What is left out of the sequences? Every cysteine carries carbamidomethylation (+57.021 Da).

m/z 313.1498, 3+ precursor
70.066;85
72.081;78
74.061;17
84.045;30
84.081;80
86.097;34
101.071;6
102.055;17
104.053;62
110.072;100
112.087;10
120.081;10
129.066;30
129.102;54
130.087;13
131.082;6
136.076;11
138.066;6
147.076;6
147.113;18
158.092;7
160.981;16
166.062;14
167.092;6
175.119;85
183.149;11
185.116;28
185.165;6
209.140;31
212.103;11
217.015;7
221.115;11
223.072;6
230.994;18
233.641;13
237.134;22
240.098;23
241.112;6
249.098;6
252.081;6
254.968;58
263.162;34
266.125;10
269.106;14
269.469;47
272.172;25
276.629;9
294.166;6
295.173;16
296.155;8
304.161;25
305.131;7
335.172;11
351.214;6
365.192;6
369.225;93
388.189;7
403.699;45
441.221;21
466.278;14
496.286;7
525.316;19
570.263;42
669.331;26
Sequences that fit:
1) MHVEHER	99%
Modified residues: none | Elemental formula: C38H60N14O12S | Monoisotopic mass: 936.4236 Da | Precursor error: +4.2 ppm | Cleavages seen: 6 of 6 | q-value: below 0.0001 | Species: Homo sapiens | Residues whose order the peaks leave open: none
What each peak is: imm V 72.081, imm E-H2O 84.045, imm E 102.055, imm M 104.053, imm H 110.072, imm R-NH3 112.087, y1-NH3 158.092, y1 175.119, y3++ 221.115, a2 241.112, b2 269.106, y6+++ 269.469, y4-H2O++ 276.629, y2 304.161, y5++ 335.172, y6++ 403.699, y3 441.221, y4 570.263, y5 669.331

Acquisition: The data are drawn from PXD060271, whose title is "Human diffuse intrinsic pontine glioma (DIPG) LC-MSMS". Origin (species): Homo sapiens. Peptides were produced with trypsin as the protease. MS instrument: Q Exactive HF | fragmentation: HCD.